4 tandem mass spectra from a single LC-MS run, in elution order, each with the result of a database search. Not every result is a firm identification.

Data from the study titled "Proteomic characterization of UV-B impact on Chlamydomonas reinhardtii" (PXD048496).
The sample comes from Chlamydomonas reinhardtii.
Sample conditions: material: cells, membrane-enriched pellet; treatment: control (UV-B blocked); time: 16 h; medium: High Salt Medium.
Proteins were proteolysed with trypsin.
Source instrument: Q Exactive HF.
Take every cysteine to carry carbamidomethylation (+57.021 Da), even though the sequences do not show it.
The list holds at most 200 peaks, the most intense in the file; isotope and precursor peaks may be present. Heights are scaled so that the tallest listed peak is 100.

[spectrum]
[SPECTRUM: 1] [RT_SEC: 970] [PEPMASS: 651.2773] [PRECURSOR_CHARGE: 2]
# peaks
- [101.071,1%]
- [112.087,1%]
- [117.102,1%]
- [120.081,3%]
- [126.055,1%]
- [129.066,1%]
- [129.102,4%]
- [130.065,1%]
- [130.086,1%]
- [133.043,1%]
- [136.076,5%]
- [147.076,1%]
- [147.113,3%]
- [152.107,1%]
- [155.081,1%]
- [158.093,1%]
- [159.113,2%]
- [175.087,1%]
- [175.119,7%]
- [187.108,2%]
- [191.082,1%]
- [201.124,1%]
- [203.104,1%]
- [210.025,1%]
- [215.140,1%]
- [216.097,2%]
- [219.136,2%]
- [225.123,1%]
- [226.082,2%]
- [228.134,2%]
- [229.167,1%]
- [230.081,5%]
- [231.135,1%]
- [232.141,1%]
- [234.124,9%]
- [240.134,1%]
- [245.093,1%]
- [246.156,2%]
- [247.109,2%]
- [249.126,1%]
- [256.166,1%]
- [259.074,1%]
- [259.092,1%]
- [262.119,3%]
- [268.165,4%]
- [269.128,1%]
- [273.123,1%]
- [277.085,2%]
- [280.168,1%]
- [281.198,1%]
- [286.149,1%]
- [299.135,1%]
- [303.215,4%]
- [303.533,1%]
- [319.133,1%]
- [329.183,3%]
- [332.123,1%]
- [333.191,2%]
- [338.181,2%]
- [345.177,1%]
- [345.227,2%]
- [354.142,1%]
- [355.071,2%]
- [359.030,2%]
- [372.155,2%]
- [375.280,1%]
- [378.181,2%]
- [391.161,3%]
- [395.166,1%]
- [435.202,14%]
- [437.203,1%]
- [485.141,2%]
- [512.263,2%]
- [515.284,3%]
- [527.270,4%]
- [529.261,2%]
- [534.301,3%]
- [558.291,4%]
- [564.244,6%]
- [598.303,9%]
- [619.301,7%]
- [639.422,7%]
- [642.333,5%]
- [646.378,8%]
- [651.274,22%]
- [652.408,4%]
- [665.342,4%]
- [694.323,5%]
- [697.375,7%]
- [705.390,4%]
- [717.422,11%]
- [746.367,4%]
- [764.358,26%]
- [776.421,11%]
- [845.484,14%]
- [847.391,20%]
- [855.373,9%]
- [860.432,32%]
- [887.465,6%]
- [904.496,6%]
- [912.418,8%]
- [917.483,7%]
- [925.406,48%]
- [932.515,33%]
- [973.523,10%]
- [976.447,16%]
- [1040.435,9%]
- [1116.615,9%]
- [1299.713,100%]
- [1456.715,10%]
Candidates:
1. NFEM[+15.9949]LSEGCAK [90%]
Modified residues: oxidation on M4
Monoisotopic mass: 1300.5428 Da
Precursor error: -2.1 ppm
From protein: Golgi apparatus protein 1 (CHLRE_12g512000v5, A0A2K3D2H8)
Peaks accounted for:
147.113,y1
378.181,y3
435.202,y4
564.244,y5
764.358,y7
1040.435,y9
262.119,b2
391.161,b3
129.102,y1-H2O
130.086,y1-NH3
201.124,y2-NH3
976.447,y9-CH4SO
245.093,b2-NH3
234.124,a2
120.081,imm. F
133.043,imm. C(cam)
Probably co-isolated: SVAALYVAHSAGR/2 at m/z 651.35, with y1 175.119, b2 187.108, y2 232.141, b4 329.183, y5 527.270, y6 598.303, y7 697.375, y8 860.432, y9 973.523

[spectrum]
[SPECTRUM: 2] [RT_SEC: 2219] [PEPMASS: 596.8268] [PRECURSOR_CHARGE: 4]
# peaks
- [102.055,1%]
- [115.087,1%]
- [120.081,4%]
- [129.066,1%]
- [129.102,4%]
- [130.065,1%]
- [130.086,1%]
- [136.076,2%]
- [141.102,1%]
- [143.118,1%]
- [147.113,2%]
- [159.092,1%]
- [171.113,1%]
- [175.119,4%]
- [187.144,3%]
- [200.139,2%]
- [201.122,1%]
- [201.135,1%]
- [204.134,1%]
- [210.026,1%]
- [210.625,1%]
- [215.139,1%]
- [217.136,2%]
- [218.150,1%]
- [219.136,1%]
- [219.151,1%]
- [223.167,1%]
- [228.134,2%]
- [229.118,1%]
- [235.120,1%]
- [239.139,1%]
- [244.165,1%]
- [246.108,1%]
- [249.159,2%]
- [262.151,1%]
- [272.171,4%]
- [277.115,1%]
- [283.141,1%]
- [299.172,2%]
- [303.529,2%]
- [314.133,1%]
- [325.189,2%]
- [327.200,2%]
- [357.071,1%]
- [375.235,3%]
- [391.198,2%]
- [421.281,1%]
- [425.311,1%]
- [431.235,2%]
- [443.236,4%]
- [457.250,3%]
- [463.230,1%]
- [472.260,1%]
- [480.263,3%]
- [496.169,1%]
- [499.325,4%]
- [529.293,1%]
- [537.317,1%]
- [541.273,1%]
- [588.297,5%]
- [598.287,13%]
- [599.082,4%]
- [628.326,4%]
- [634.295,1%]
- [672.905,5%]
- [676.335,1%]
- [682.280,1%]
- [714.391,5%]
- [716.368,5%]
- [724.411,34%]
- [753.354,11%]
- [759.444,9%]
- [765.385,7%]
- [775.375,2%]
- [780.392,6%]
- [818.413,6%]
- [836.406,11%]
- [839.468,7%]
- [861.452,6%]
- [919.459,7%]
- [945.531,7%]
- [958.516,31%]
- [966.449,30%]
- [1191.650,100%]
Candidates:
1. LDLKPGAGSFAAGAVAPHPGINPAR [90%]
Modified residues: none
Monoisotopic mass: 2383.2761 Da
Precursor error: +0.9 ppm
From protein: Ubiquinol oxidase (AOX1, O65000)
Peaks accounted for:
175.119,y1
457.250,y4
724.411,y7
861.452,y8
431.235,y8++
958.516,y9
443.236,y14+++
229.118,b2
839.468,b9
529.293,b11++
201.122,a2
228.134,internal GAV
283.141,internal NPA
299.172,internal AGAV
325.189,internal INP
120.081,imm. F

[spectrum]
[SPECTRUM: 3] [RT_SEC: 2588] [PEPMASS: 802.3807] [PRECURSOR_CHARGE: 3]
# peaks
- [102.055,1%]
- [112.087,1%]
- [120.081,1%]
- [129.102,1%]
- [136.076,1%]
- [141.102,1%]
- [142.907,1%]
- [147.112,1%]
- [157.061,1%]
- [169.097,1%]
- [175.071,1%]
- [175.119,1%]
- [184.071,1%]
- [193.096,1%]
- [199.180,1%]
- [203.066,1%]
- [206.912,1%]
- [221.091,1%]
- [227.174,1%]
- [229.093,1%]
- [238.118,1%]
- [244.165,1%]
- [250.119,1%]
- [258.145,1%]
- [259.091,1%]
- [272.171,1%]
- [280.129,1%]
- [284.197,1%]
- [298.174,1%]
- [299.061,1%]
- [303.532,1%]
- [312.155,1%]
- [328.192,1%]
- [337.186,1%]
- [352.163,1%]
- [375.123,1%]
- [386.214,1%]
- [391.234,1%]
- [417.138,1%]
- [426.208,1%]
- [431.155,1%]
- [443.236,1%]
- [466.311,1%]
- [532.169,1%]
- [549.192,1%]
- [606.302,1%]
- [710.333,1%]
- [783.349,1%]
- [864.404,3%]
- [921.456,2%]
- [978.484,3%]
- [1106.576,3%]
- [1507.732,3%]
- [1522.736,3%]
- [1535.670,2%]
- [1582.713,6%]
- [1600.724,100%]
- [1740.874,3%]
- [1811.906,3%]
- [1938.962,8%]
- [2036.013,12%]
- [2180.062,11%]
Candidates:
1. DSNNYAGYEATLKSENGVTFPK [60%]
Peaks accounted for:
147.112,y1
244.165,y2
391.234,y3
978.484,y9
1106.576,y10
1740.874,y16
1811.906,y17
203.066,b2
431.155,b4
129.102,y1-H2O
175.071,a2
102.055,imm. E
120.081,imm. F
136.076,imm. Y

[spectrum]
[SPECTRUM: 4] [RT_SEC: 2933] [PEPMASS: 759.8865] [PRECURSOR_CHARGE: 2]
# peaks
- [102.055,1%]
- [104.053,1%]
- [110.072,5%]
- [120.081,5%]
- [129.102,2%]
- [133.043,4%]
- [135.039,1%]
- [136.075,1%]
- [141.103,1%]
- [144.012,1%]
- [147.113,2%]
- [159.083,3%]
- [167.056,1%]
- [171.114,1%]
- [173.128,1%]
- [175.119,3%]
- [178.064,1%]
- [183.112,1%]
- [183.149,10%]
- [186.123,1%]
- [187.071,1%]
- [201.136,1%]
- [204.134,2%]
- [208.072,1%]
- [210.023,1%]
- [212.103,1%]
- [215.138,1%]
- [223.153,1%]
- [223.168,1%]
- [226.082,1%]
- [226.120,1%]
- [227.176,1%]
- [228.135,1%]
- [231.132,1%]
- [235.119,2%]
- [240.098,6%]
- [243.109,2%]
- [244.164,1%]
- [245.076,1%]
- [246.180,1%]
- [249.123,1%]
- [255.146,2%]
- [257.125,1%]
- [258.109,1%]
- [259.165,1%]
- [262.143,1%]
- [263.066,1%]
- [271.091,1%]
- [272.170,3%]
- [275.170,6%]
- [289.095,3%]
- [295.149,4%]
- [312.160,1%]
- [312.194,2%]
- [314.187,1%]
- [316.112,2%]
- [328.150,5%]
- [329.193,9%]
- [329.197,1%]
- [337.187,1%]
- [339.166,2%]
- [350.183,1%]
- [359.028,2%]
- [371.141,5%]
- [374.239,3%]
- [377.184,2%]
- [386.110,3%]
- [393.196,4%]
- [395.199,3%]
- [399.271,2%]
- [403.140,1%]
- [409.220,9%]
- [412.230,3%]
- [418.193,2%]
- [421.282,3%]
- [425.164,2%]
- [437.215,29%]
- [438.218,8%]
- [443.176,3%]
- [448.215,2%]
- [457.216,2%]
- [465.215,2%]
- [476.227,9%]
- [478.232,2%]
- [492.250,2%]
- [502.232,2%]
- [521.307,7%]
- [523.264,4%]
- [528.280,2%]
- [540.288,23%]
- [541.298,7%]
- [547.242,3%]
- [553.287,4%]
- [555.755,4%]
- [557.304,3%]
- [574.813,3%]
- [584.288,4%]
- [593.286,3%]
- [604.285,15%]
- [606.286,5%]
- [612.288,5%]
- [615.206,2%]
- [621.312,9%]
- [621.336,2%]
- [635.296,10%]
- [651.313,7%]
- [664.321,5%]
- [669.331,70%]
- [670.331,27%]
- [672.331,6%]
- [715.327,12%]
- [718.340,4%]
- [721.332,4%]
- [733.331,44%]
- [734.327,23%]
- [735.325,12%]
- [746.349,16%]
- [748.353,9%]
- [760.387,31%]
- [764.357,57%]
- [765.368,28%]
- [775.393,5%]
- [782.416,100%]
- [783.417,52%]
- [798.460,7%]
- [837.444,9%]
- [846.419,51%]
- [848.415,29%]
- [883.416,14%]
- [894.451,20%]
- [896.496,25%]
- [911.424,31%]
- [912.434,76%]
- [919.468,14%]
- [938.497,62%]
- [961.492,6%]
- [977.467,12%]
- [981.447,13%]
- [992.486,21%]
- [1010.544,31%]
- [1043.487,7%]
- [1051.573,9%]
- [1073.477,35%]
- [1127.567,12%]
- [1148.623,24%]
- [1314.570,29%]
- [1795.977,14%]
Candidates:
1. [-17.0265]-QQMPITSQTFVAGK [90%]
Modified residues: cyclisation to pyroglutamate on the N-terminus
Monoisotopic mass: 1517.7548 Da
Precursor error: +2.4 ppm
Peaks accounted for:
147.113,y1
204.134,y2
275.170,y3
374.239,y4
521.307,y5
837.444,y8
938.497,y9
1051.573,y10
1148.623,y11
574.813,y11++
240.098,b2
371.141,b3
129.102,y1-H2O
186.123,y2-H2O
664.321,b6-H2O
981.447,b9-NH3
212.103,a2
104.053,imm. M
120.081,imm. F